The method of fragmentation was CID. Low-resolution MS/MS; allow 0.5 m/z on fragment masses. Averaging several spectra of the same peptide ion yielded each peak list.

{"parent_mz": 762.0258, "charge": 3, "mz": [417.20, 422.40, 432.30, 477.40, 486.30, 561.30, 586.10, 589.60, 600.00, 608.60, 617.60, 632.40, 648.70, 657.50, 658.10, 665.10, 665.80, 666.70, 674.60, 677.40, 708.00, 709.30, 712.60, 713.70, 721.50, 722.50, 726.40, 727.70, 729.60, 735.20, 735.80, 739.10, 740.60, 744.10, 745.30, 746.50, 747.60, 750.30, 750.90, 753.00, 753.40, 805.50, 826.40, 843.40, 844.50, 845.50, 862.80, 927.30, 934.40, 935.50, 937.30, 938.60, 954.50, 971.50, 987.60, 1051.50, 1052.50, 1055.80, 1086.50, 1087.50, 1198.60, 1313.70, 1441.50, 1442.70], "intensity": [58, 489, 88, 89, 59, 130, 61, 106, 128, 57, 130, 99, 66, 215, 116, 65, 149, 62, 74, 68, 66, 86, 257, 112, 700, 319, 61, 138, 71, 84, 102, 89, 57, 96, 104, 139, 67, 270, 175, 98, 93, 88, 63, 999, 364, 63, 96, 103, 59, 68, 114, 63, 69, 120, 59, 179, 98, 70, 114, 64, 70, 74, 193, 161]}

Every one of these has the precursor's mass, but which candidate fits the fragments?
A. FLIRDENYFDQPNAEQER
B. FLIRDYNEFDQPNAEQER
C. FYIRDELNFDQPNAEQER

Candidate C, FYIRDELNFDQPNAEQER. Ion types: b and y; matched: 21 for A, 22 for B and 24 for C.

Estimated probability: 99%
Annotation:
  422.40 y7(2+)
  432.30 y3
  486.30 y8(2+)
  561.30 y4
  600.00 b9(2+)
  617.60 y10(2+)
  632.40 y5
  657.50 b10(2+)
  674.60 y11(2+)
  677.40 b5-H2O
  721.50 b11(2+)
  746.50 y6
  747.60 y6+i
  826.40 y7-NH3
  843.40 y7
  844.50 y7+i
  862.80 b14(2+)
  927.30 b15(2+)
  954.50 y8-NH3
  971.50 y8
  987.60 y16(2+)
  1051.50 b8
  1052.50 b8+i
  1086.50 y9
  1087.50 y9+i
  1198.60 b9
  1313.70 b10